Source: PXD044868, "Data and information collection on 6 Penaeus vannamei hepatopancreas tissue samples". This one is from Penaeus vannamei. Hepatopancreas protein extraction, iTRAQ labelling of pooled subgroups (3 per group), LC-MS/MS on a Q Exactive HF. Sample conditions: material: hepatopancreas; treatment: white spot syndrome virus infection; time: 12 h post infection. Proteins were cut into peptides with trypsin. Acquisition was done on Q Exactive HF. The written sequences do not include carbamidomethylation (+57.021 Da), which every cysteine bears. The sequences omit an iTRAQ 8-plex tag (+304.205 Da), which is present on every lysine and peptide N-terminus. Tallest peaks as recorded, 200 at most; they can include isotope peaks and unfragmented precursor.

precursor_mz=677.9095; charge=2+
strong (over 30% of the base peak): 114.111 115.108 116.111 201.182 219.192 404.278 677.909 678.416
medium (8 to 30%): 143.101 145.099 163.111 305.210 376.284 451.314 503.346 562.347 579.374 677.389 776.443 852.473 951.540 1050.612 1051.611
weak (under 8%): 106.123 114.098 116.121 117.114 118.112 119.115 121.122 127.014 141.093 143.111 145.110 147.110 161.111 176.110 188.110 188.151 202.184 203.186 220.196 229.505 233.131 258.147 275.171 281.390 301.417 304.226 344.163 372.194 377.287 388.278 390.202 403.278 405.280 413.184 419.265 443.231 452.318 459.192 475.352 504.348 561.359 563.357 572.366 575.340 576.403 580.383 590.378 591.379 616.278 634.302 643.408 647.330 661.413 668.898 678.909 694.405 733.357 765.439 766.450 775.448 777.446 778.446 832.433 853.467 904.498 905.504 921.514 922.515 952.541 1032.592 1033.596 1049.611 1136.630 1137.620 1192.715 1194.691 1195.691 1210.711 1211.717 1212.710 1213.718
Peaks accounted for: 451.31 y1 +K | 579.37 y2 +Q | 694.41 y3 +D | 765.44 y4 +A | 852.47 y5 +S | 951.54 y6 +V | 404.28 b1 +V | 503.35 b2 +V | 590.38 b3 +S | 661.41 b4 +A | 776.44 b5 +D | 904.50 b6 +Q | 561.36 y2-H2O | 562.35 y2-NH3 | 572.37 b3-H2O | 643.41 b4-H2O | 376.28 a1 | 475.35 a2 | 668.90 precursor-H2O^2+ | 677.91 precursor^2+ | 305.21 tag ion | 114.11 tag reporter | 115.11 tag reporter | 116.11 tag reporter | 116.12 tag reporter | 117.11 tag reporter | 118.11 tag reporter | 119.12 tag reporter | 121.12 tag reporter | 377.29 a1 13C | 405.28 b1 13C | 452.32 y1 13C | 504.35 b2 13C | 580.38 y2 13C | 591.38 b3 13C | 678.42 precursor^2+ 13C | 777.45 b5 13C | 778.45 b5 13C2 | 905.50 b6 13C | 952.54 y6 13C
Candidate sequences:
* VVSADQK: 0.99
Modifications: only the fixed ones | Matched intensity: 66% | Backbone bonds with an ion: 6 of 6 | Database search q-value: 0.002 | Protein: Aspartate--tRNA ligase, cytoplasmic (C7M84_003516, A0A3R7PNN1) | Residues: 149-155 | Taxon: Penaeus vannamei | Neutral mass: 1353.804 Da